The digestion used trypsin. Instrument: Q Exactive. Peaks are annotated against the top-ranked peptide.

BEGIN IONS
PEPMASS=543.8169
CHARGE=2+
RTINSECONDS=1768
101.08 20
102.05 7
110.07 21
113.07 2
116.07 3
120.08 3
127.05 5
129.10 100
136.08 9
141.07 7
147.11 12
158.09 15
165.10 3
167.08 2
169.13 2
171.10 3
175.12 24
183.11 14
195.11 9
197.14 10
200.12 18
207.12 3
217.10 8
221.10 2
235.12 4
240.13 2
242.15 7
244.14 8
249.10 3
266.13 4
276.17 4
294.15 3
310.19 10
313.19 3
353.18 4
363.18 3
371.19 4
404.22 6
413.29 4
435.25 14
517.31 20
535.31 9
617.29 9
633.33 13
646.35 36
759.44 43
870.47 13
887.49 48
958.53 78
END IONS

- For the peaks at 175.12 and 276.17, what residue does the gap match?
  The difference is 101.05, which corresponds to threonine (T), residue mass 101.05.

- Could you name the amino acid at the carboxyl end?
  Arginine, written R.

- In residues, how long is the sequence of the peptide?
  It contains 9 residues.

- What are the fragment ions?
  [(958.53, "y8"), (887.49, "y7"), (759.44, "y6"), (646.35, "y5"), (175.12, "y1"), (517.31, "y4"), (158.09, "y1-NH3"), (435.25, "y7-H2O(2+)"), (870.47, "y7-NH3"), (310.19, "b3-H2O"), (535.31, "precursor-NH3(2+)"), (242.15, "internal QI"), (404.22, "y3"), (276.17, "y2"), (371.19, "internal QIE"), (353.18, "internal QIE-H2O"), (313.19, "internal AQI")]

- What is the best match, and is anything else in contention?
  KAQIELQTR
Certainty: 0.90
Not ruled out: KAQLELQTR (0.05)

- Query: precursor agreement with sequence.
  The expected m/z is 543.8169, making the error -0.1 ppm.

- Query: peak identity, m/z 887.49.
  The peak at m/z 887.49 is the ion y7, which here means the last 7 residues (QIELQTR), charge 1+.

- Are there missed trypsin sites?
  The missed-cleavage count is 1, with no cut after K1.

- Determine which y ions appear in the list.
  y1, y2, y3, y4, y5, y6, y7 and y8.